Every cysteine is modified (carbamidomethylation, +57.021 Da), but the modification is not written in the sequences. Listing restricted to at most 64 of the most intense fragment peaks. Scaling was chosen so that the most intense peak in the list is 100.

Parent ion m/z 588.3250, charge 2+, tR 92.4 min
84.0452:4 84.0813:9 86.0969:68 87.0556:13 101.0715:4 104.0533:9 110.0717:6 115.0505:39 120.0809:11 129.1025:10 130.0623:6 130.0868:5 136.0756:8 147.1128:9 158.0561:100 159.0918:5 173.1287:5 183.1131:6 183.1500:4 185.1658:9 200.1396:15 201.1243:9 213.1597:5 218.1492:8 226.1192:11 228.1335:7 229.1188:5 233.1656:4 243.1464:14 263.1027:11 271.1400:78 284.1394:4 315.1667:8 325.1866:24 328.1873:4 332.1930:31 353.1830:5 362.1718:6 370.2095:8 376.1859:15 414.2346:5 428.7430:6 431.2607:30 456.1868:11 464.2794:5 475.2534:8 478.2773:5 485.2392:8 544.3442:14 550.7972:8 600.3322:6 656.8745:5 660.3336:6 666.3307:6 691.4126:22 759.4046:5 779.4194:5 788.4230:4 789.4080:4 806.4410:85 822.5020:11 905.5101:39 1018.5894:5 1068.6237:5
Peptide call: (+43.01)-NLVDFIVNAK (0.99)
Mods: carbamylation on the N-terminus
Molecular formula: C53H86N14O16
Monoisotopic mass: 1174.6346 Da
Mass error: +0.7 ppm
Explained intensity: 75%
Bonds covered: 9 of 9
Protein: PWWP domain-containing DNA repair factor 3B (PWWP3B, Q5H9M0)
Location: 555-564
Taxon: Homo sapiens
Measured neutral mass: 1174.635 Da
Residues whose order the peaks leave open: none
What each peak is:
84.0452 4 n/a
84.0813 9 immonium K-NH3
86.0969 68 immonium L/I
87.0556 13 immonium N
101.0715 4 n/a
104.0533 9 n/a
110.0717 6 n/a
115.0505 39 n/a
120.0809 11 immonium F
129.1025 10 y1-H2O
130.0623 6 a1
130.0868 5 y1-NH3
136.0756 8 n/a
147.1128 9 y1
158.0561 100 b1
159.0918 5 n/a
173.1287 5 n/a
183.1131 6 n/a
183.1500 4 n/a
185.1658 9 internal LV-CO
200.1396 15 y2-H2O
201.1243 9 y2-NH3
213.1597 5 internal LV
218.1492 8 y2
226.1192 11 n/a
228.1335 7 n/a
229.1188 5 n/a
233.1656 4 n/a
243.1464 14 a2
263.1027 11 internal DF
271.1400 78 b2
284.1394 4 n/a
315.1667 8 y3-NH3
325.1866 24 n/a
328.1873 4 internal LVD
332.1930 31 y3
353.1830 5 b3-NH3
362.1718 6 internal VDF
370.2095 8 b3
376.1859 15 internal DFI
414.2346 5 y4-NH3
428.7430 6 n/a
431.2607 30 y4
456.1868 11 n/a
464.2794 5 n/a
475.2534 8 internal LVDF
478.2773 5 n/a
485.2392 8 b4
544.3442 14 y5
550.7972 8 n/a
600.3322 6 n/a
656.8745 5 n/a
660.3336 6 n/a
666.3307 6 n/a
691.4126 22 y6
759.4046 5 n/a
779.4194 5 n/a
788.4230 4 y7-H2O
789.4080 4 y7-NH3
806.4410 85 y7
822.5020 11 n/a
905.5101 39 y8
1018.5894 5 y9
1068.6237 5 n/a

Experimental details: Taxon: Homo sapiens. The sample: strain: U2OS; treatment: hydroxyurea; time: 24 h; extract: His10-SUMO-2 conjugate purification (denaturing). The digesting enzyme was trypsin. Peptide fragmentation: HCD.